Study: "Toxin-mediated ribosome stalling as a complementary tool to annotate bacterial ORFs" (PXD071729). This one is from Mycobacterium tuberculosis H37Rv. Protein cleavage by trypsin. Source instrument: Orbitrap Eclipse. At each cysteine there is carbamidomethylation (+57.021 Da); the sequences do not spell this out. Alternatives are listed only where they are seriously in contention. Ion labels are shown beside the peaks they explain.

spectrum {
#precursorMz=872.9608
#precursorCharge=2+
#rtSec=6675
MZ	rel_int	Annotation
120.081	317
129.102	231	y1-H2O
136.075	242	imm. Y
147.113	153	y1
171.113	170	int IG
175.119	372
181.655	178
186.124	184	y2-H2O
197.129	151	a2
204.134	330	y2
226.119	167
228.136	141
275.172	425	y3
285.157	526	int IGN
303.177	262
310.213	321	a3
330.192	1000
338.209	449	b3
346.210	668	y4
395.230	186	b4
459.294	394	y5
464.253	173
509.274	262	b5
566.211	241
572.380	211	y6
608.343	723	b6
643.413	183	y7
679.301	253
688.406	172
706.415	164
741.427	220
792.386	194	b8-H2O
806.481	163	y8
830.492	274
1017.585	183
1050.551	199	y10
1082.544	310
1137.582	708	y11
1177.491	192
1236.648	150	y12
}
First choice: (-17.03)-QLIGNVSDEYALLAAGK [99%]
Chemical formula: C78H125N19O26
Calculated monoisotopic mass: 1743.9043 Da
Backbone bonds with an ion: 13 of 16
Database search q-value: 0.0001
Protein: Flavin-dependent monooxygenase, oxygenase subunit HsaA (hsaA, P9WJA1)
Taxon: Mycobacterium tuberculosis
Measured neutral mass: 1743.907 Da